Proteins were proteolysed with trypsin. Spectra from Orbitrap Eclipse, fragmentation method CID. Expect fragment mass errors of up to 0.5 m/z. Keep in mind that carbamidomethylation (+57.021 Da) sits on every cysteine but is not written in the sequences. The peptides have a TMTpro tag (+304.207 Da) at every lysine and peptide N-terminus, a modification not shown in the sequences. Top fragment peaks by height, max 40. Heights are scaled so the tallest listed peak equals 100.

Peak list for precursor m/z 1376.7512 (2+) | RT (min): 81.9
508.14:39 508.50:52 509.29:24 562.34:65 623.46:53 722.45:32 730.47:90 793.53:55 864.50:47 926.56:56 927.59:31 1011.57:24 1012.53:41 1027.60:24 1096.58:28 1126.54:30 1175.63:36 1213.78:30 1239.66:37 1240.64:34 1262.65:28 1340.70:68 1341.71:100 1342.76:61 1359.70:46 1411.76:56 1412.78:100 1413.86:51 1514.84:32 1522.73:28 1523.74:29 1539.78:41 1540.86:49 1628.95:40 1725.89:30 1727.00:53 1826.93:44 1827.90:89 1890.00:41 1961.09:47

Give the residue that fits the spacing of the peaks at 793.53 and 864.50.
The gap is 70.97, which matches alanine (A), residue mass 71.04.

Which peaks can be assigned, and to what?
508.50 (y(2)+), 562.34 (b(3)+), 623.46 (y(3)+), 722.45 (y(4)+), 730.47 (b(5)+), 793.53 (y(5)+), 864.50 (y(6)+), 926.56 (b(7)+), 927.59 (b(7)+ isotope), 1011.57 (y(7)+), 1027.60 (b(8)+), 1213.78 (b(9)+), 1239.66 (y(9)+), 1240.64 (y(9)+ isotope), 1340.70 (y(10)+), 1341.71 (b(10)+), 1342.76 (b(10)+ isotope), 1411.76 (y(11)+), 1412.78 (b(11)+), 1413.86 (b(11)+ isotope), 1522.73 (y(12)-NH3+), 1523.74 (y(12)-NH3+ isotope), 1539.78 (y(12)+), 1725.89 (y(13)+), 1826.93 (y(14)+)

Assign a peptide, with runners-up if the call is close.
#1 VGTPAPVTWQATNNFAAVDGK (very high)